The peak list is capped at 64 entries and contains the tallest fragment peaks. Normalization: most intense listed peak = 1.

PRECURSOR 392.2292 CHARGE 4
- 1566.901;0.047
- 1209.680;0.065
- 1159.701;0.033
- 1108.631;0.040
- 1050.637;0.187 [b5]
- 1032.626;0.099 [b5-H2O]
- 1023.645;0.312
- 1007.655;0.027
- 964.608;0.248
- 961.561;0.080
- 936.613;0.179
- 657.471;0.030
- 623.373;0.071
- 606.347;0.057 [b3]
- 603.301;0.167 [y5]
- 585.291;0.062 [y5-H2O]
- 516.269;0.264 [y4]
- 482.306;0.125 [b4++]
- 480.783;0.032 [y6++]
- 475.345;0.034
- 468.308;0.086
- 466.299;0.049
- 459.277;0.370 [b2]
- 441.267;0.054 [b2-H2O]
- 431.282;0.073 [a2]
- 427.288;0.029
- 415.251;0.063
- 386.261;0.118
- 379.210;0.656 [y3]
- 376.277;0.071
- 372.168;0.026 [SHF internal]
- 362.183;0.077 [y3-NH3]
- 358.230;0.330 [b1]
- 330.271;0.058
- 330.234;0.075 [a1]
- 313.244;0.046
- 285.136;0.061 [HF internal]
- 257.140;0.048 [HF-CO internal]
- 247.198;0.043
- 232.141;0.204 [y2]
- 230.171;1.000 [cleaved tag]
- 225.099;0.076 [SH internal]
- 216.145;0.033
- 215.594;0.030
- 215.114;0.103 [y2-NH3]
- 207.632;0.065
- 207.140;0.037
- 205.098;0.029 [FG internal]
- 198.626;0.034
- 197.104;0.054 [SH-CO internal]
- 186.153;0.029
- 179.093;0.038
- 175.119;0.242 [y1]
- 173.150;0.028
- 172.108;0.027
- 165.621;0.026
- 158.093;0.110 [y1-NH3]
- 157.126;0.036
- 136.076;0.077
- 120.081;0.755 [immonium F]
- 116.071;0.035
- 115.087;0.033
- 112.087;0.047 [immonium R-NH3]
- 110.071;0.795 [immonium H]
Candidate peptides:
1. [TMT6plex]-QTFK[TMT6plex]SHFGR (very strong)
PTMs: a TMT 6/10/11-plex tag on the N-terminus and a TMT 6/10/11-plex tag on K4 | Molecular formula: C66[13C]8H114N18[15N]2O17 | Mass error: -0.2 ppm | Matched intensity: 73% | Backbone bonds with an ion: 8 of 8 | Protein match: Annexin A6 (ANXA6, P08133) | Taxon: Homo sapiens

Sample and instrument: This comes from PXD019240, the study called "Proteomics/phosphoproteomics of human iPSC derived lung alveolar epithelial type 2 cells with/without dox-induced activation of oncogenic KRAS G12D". Sampled organism(s): Homo sapiens. Conditions of this sample: strain: iPSC line with NKX2-1 GFP and SFTPC tdTomato reporters; material: iPSC-derived alveolar epithelial type 2 cells; genotype: doxycycline-inducible KRAS G12D in AAVS1; extract: whole proteome; tmt mix: doxycycline vs vehicle. Proteins were digested with trypsin. MS used: Q Exactive HF-X. Charge deconvolution was applied to those fragments whose charge was readable.